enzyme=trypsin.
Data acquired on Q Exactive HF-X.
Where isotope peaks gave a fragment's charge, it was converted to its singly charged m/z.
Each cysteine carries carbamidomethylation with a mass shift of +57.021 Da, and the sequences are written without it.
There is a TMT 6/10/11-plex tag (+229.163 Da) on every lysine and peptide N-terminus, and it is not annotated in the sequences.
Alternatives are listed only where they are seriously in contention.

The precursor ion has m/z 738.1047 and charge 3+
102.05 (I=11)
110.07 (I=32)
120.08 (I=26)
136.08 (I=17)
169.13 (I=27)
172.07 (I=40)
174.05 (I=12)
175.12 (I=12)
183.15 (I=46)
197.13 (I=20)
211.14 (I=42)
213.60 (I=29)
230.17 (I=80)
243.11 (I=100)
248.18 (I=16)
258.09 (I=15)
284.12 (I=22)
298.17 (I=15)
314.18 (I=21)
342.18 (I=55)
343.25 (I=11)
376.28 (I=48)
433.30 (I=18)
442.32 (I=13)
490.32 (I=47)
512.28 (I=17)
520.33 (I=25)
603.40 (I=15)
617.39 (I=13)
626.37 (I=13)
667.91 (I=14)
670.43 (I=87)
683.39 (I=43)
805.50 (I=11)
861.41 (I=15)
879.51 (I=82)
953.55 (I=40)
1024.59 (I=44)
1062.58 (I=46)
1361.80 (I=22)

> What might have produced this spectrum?
LVLDPGEAPLVPVYSGK (0.99)

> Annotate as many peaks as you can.
- imm(E), 102.05
- imm(Y), 136.08
- tag ion, 230.17
- internal PGE, 284.12
- b1, 343.25
- y1, 376.28
- y2, 433.30
- b2, 442.32
- y3, 520.33
- b4, 670.43
- y4, 683.39
- y6, 879.51
- b7, 953.55
- b8, 1024.59

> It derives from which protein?
NFATC2-interacting protein (NFATC2IP, Q8NCF5), residues 113 to 129.